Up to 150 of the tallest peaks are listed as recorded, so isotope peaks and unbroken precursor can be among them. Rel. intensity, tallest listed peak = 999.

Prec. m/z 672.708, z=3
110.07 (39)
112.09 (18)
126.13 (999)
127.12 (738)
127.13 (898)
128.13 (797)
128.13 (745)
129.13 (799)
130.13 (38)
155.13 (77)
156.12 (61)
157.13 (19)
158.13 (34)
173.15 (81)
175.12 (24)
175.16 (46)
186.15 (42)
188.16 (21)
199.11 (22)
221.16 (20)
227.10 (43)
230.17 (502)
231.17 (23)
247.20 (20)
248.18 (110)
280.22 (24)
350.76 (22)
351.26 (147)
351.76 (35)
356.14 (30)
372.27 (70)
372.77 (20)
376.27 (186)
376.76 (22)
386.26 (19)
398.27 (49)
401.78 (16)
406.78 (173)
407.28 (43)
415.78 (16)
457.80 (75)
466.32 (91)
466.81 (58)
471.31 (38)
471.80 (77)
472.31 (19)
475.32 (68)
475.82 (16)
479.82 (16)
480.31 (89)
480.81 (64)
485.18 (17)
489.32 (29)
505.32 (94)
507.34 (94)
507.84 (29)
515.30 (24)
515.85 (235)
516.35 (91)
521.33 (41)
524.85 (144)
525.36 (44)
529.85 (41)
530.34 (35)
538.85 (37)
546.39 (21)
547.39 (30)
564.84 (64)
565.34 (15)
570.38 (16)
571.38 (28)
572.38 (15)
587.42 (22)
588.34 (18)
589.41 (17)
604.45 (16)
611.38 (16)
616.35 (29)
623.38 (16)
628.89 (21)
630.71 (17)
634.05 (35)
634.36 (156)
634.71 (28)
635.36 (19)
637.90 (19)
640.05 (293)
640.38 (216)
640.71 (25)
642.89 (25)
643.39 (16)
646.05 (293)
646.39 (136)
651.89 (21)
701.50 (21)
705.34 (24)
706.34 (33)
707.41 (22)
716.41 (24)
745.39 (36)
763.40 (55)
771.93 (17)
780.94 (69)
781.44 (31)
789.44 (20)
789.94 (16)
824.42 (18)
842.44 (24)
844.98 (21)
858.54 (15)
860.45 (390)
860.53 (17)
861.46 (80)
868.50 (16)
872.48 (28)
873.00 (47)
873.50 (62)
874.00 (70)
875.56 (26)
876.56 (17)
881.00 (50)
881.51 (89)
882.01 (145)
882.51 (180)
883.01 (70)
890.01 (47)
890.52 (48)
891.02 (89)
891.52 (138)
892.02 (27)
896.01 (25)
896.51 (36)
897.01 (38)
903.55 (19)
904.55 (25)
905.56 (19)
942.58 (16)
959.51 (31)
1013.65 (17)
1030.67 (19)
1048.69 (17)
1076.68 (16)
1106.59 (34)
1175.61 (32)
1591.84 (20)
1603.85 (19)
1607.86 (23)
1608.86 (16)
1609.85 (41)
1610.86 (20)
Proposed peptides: {"[+229.1629]-K[+229.1629]RS[+79.9663]FVPEEEK[+229.1629]": "99%"}
Modified residues: a TMT 6/10/11-plex tag on the N-terminus, a TMT 6/10/11-plex tag on K1, phosphorylation on S3 and a TMT 6/10/11-plex tag on K10
Molecular formula: C79[13C]12H150N18[15N]3O27P
Calculated monoisotopic mass: 2015.1061 Da
Intensity explained: 61%
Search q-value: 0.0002
Order not shown by the fragments: F4-V5
Fragment ions: 112.09 [imm. R-NH3], 126.13 [reporter ion], 127.12 [reporter ion], 127.13 [reporter ion], 128.13 [reporter ion], 128.13 [reporter ion], 129.13 [reporter ion], 130.13 [reporter ion], 230.17 [tag ion], 231.17 [tag ion isotope], 356.14 [internal PEE], 372.27 [b2²⁺], 372.77 [b2²⁺ isotope], 376.27 [y1], 406.78 [b3-H3PO4²⁺], 407.28 [b3-H3PO4²⁺ isotope], 480.31 [b4-H3PO4²⁺], 485.18 [internal PEEE], 505.32 [y2], 529.85 [b5-H3PO4²⁺], 587.42 [b1], 616.35 [y3-H2O], 634.36 [y3], 640.05 [parent-H3PO4³⁺], 640.38 [parent-H3PO4³⁺ isotope], 640.71 [parent-H3PO4³⁺ 2nd isotope], 642.89 [b7-H3PO4²⁺], 706.34 [y9-H2O²⁺], 707.41 [b8-H3PO4²⁺], 745.39 [y4-H2O], 763.40 [y4], 771.93 [b9-H3PO4²⁺], 842.44 [y5-H2O], 860.45 [y5], 861.46 [y5 isotope], 1106.59 [y7], 1175.61 [y8-H3PO4]

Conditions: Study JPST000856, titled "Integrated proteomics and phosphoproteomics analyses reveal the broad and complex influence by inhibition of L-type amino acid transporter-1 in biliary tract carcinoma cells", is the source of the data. The sample material stems from Homo sapiens. Digestion protease: trypsin. Instrument = Q Exactive.